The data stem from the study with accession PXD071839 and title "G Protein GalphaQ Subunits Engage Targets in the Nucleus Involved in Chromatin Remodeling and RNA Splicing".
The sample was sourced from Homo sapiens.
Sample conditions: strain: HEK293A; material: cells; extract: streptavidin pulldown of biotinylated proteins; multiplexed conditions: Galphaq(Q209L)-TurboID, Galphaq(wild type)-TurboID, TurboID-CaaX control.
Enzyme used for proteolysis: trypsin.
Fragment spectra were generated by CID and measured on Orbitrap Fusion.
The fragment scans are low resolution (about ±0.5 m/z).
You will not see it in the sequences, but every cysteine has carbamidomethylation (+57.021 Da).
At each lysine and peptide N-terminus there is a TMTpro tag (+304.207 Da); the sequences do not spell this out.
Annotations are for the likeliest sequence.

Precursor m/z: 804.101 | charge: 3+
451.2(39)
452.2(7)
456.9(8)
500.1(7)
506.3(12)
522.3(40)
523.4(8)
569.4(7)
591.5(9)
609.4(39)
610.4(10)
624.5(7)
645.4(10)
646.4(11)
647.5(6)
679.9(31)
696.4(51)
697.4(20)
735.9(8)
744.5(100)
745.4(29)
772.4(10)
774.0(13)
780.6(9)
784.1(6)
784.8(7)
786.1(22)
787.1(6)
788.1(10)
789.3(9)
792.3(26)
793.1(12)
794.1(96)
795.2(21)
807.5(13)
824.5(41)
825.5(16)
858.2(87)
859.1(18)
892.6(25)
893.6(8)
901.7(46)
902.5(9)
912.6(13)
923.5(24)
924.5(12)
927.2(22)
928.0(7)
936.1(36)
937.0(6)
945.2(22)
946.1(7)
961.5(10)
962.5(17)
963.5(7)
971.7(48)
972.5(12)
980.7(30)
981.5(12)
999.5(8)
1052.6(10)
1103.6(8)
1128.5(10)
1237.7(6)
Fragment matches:
  451.2 y1 +K
  522.3 y2 +A
  609.4 y3 +S
  696.4 y4 +S
  824.5 y5 +Q
  923.5 y6 +V
  1052.6 y7 +E
  1237.7 y9 +GQ
  912.6 b5
  456.9 b5^2
  999.5 b6 +S
  679.9 b10^2
  744.5 b11^2 +E
  794.1 b12^2 +V
  858.2 b13^2 +Q
  901.7 b14^2 +S
  945.2 b15^2 +S
  980.7 b16^2 +A
  784.8 b12-18^2
  892.6 b14-18^2
  936.1 b15-18^2
  971.7 b16-18^2
  452.2 y1 M+1
  523.4 y2 M+1
  610.4 y3 M+1
  697.4 y4 M+1
  825.5 y5 M+1
  924.5 y6 M+1
Top hit: IEHEVSSSGQEVQSSAK (0.99)
PTMs: only the fixed ones
Formula: C89[13C]14H170N24[15N]4O37
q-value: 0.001
Protein match: Keratin, type I cytoskeletal 9 (KRT9, P35527)
Taxon: Homo sapiens
Measured neutral mass: 2409.281 Da
Specificity: one end was not made by the enzyme